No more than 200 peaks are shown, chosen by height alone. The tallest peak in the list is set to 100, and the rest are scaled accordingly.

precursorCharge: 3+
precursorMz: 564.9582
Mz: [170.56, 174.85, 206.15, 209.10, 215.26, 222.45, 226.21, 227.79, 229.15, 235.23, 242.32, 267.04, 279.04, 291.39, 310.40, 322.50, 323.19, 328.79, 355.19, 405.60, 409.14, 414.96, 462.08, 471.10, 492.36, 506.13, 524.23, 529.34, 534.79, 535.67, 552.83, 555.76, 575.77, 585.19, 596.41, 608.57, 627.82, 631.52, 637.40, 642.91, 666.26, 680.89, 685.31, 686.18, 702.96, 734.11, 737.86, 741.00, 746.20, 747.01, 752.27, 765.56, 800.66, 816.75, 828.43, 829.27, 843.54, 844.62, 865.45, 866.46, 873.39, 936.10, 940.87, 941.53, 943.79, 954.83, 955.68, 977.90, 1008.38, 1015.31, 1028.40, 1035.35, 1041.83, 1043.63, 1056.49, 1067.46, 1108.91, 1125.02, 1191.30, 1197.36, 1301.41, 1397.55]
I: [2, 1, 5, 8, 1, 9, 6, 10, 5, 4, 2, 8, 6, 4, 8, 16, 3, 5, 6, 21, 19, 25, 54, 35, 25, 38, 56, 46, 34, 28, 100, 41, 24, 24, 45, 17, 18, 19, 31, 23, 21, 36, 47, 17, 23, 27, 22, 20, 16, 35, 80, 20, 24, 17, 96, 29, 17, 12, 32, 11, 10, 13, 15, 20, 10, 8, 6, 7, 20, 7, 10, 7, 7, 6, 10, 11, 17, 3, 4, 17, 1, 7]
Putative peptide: RTVQSLE(+14.02)IDLDSM(+15.99)R
Confidence: 90%
Competing matches: -
Molecular formula: C69H121N21O26S
Bonds covered: 6 of 13
Protein match: Keratin, type I cytoskeletal 18 (KRT18, P05783)
Annotation:
mz,ion
828.43,b(7)+
752.27,y(6)+
524.23,y(4)+
685.31,b(6)+
471.10,b(8)++
865.45,y(7)+
637.40,y(5)+
829.27,b(7)+ M+1
414.96,b(7)++
585.19,b(10)++
642.91,b(11)++
941.53,b(8)+
1008.38,y(8)+
409.14,y(3)+
686.18,b(6)+ M+1
866.46,y(7)+ M+1
1056.49,b(9)+

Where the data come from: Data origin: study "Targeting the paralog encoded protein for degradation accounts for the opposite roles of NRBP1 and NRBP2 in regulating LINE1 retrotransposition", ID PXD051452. The specimen is from Homo sapiens. CHAPS lysis, anti-NRBP1/2 or IgG immunoprecipitation on Protein G Dynabeads, 4–12% Bis-Tris gel, in-gel trypsin digestion; nanoLC C18 on LTQ Orbitrap XL (TOP5) or Orbitrap Elite (TOP25), data-dependent acquisition. Recorded for this sample: strain: MCF-7; material: cells; extract: immunoprecipitate, in-gel trypsin digest. Protein digestion was performed with trypsin. Fragments were measured at unit resolution, so match them within 0.5 m/z.